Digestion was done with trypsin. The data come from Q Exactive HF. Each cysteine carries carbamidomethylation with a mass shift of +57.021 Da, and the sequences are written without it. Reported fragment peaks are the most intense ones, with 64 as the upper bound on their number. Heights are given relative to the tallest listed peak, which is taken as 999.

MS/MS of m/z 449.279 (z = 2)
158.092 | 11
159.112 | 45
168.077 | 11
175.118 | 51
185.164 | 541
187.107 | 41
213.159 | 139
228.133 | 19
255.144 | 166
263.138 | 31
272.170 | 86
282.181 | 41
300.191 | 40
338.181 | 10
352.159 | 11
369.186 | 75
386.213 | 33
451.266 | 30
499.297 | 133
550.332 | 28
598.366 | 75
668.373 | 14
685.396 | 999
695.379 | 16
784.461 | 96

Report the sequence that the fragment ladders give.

Since the precursor at m/z 449.279 has charge 2+, its neutral mass is 896.543 Da.

Take water plus a proton (19.018) as the start and read the y series from the C-terminus:
y1 175.118: +156.100 = R
y2 272.170: +97.052 = P
y3 386.213: +114.043 = N
y4 499.297: +113.084 = L/I
y5 598.366: +99.069 = V
y6 685.396: +87.030 = S
y7 784.461: +99.065 = V
End of the y ladder to MH+: 113.09 = L/I

b ions: N-terminus first, starting mass one proton (1.007):
b2 213.159: +212.152 = a gap that could be L/I + V
b3 300.191: +87.032 = S

IVSVINPR is the matched peptide, and its calculated mass is 896.544 Da. The mass differences alone cannot distinguish L from I.

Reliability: confident, 99%
Peaks accounted for: 158.092 y_1-NH3, 159.112 int(VS-CO), 175.118 y_1, 185.164 a_2, 187.107 int(VS), 213.159 b_2, 228.133 int(IN), 255.144 y_2-NH3, 272.170 y_2, 282.181 b_3-H2O, 300.191 b_3, 369.186 y_3-NH3, 386.213 y_3, 499.297 y_4, 598.366 y_5, 668.373 y_6-NH3, 685.396 y_6, 784.461 y_7